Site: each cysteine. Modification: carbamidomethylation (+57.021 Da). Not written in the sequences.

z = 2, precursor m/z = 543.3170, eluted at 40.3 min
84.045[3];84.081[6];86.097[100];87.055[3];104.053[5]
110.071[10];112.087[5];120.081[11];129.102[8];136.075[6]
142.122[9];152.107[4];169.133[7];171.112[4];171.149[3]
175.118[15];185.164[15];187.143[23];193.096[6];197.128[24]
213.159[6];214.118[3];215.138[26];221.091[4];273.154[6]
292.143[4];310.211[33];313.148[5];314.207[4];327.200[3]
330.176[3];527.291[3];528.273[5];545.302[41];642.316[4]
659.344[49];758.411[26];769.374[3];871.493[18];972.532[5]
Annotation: 175.118 [y1] | 545.302 [y5] | 273.154 [y5 2+] | 659.344 [y6] | 330.176 [y6 2+] | 758.411 [y7] | 871.493 [y8] | 972.532 [y9] | 215.138 [b2] | 527.291 [y5-H2O] | 528.273 [y5-NH3] | 642.316 [y6-NH3] | 197.128 [b2-H2O] | 310.211 [b3-H2O] | 187.143 [a2] | 185.164 [int LV-CO] | 213.159 [int LV] | 214.118 [int VN] | 313.148 [int NPT] | 314.207 [int TLV] | 327.200 [int LVN] | 86.097 [imm. L/I] | 87.055 [imm. N] | 112.087 [imm. R-NH3]
Likeliest peptide: LTLVNPTATR
Estimated probability: 0.99
Molecular formula: C47H84N14O15
Matched intensity: 82%
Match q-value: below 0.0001
Protein: Nitrogen regulation protein B (NITMOv2_3971, A0A0K2GHC1)
Position in protein: 313-322
Protein's organism: Nitrospira moscoviensis
Measured neutral mass: 1084.619 Da
Order taken from the database: P6-T9

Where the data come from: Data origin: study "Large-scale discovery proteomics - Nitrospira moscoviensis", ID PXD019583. This one is from Nitrospira moscoviensis. Conditions of this sample: run type: fraction series; strain: M-1; genome: NZ_CP011801.1; material: cells; medium: NOB mineral salts medium with nitrite; setting: membrane bioreactor, steady state; extract: soluble protein fraction, high pH reversed-phase fractionated; fraction: high pH fraction 6. Enzymatic digestion was performed using trypsin. Source instrument: Q Exactive.